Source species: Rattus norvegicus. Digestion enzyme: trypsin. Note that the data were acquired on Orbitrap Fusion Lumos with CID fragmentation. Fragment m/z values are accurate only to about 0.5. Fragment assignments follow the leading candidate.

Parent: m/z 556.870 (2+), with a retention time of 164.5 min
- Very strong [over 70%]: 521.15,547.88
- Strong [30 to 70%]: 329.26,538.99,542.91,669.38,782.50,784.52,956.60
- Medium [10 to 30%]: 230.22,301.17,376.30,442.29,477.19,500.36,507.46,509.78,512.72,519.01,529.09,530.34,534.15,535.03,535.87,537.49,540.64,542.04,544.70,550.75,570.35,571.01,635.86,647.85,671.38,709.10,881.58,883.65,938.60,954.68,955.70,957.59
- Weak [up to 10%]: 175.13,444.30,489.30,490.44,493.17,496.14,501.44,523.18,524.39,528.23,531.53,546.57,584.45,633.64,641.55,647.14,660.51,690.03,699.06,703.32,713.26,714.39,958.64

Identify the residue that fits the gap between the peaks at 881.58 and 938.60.
That is a gap of 57.02, so it matches glycine (G) (residue mass 57.02).

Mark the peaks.
mz,ion
175.13,y1
444.30,y4
671.38,y6
784.52,y7
329.26,b1
442.29,b2
570.35,b3
669.38,b4
782.50,b5
881.58,b6
938.60,b7
301.17,a1
547.88,prec-H2O^2

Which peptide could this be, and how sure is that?
(tmt)-VLQVLVGR
Probability: 99%

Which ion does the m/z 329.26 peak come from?
The peak at m/z 329.26 is b1: the first residue (V), charge 1+.

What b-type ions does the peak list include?
b1, b2, b3, b4, b5, b6 and b7.

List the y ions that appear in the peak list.
y1, y4, y6 and y7.

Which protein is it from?
Fibronectin type III domain containing 3B (Fndc3b, A0ABK0LL52), residues 1091 to 1098; the same sequence is also encoded elsewhere (other genes: 1).